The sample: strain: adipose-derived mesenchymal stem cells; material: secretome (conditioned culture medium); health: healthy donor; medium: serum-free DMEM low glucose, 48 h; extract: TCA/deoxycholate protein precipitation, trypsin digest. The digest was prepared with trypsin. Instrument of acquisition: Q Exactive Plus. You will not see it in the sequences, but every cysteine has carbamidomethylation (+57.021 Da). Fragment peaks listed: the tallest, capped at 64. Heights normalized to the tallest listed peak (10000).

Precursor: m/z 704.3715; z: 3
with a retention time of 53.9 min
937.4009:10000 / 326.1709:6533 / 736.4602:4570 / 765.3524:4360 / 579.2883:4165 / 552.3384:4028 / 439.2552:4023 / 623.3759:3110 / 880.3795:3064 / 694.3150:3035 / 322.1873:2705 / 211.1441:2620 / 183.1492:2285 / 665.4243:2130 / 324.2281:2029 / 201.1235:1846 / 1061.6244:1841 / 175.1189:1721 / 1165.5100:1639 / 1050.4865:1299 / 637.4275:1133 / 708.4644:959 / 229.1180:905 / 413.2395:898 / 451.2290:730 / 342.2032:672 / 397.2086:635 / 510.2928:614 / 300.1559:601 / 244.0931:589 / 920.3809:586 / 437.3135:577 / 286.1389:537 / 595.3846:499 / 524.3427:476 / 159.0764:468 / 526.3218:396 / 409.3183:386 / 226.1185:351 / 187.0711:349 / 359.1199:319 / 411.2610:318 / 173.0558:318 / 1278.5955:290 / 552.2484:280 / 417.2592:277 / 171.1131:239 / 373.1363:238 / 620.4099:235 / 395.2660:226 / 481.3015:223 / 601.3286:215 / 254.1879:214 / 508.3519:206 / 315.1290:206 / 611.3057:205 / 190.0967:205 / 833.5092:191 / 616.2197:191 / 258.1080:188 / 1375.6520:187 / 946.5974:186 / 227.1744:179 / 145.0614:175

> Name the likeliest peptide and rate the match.
1. LPILDIAPLDIGDADQEFR	almost certain, 99%

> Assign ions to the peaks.
- y(8), 937.4009
- int. PLD, 326.1709
- b(7), 736.4602
- y(6), 765.3524
- y(4), 579.2883
- b(5), 552.3384
- int. PILD, 439.2552
- int. PILDIA, 623.3759
- y(7), 880.3795
- y(5), 694.3150
- y(2), 322.1873
- b(2), 211.1441
- a(2), 183.1492
- b(6), 665.4243
- b(3), 324.2281
- int. LD-CO, 201.1235
- b(10), 1061.6244
- y(1), 175.1189
- y(10), 1165.5100
- y(9), 1050.4865
- a(6), 637.4275
- a(7), 708.4644
- int. LD, 229.1180
- int. LDIA, 413.2395
- y(3), 451.2290
- int. ILD, 342.2032
- int. DIAP, 397.2086
- int. DIA, 300.1559
- int. DQ, 244.0931
- y(8)-NH3, 920.3809
- b(4), 437.3135
- int. DIG, 286.1389
- a(5), 524.3427
- int. DA-CO, 159.0764
- a(4), 409.3183
- y(3)++, 226.1185
- int. DA, 187.0711
- int. GDAD, 359.1199
- int. GD, 173.0558
- y(11), 1278.5955
- int. IG, 171.1131
- int. DQE, 373.1363
- int. IAPL, 395.2660
- int. ADQ, 315.1290
- int. PLDIGD, 611.3057
- b(8), 833.5092
- int. QE, 258.1080
- y(12), 1375.6520
- b(9), 946.5974
- int. IL, 227.1744
- int. GD-CO, 145.0614

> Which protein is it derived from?
Collagen alpha-2(I) chain (COL1A2, O46392), residues 1339 to 1357.

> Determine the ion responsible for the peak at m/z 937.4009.
That peak, m/z 937.4009, is y(8): the last 8 residues (GDADQEFR), charge 1+.

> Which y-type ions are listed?
y1, y2, y3, y4, y5, y6, y7, y8, y9, y10, y11 and y12.